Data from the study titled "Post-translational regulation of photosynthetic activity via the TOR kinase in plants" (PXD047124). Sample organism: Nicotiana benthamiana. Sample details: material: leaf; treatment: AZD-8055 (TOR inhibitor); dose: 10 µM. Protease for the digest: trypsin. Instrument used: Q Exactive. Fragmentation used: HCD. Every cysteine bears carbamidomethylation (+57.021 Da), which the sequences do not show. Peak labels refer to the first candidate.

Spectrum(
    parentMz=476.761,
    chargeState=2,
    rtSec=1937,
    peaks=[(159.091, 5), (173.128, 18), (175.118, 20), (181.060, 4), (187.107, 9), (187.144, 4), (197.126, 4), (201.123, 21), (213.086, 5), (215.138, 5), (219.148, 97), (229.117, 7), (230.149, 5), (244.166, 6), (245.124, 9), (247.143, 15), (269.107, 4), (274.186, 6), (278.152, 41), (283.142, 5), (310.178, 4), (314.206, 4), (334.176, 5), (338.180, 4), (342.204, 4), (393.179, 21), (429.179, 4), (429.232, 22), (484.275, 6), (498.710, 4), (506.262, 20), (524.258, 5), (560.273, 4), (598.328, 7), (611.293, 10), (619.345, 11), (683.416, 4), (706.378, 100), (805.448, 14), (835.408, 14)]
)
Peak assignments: 278.152 y(2) +MK, 393.179 y(3) +D, 506.262 y(4) +L, 619.345 y(5) +L, 310.178 y(5)(2+), 706.378 y(6) +S, 805.448 y(7) +V, 247.143 b(2) +FV, 334.176 b(3) +S, 245.124 y(4)-NH3(2+), 219.148 a(2), 173.128 internal SL-CO, 187.107 internal VS, 201.123 internal SL, 229.117 internal LD, 314.206 internal SLL, 342.204 internal LLD, 429.232 internal SLLD
Match: FVSLLDMK
Assignment confidence: near certain
Mods: none
Formula: C44H73N9O12S
Monoisotopic mass: 951.5099 Da
Cleavages seen: 6 of 7
Observed mass: 951.507 Da
Residues whose order the peaks leave open: M7-K8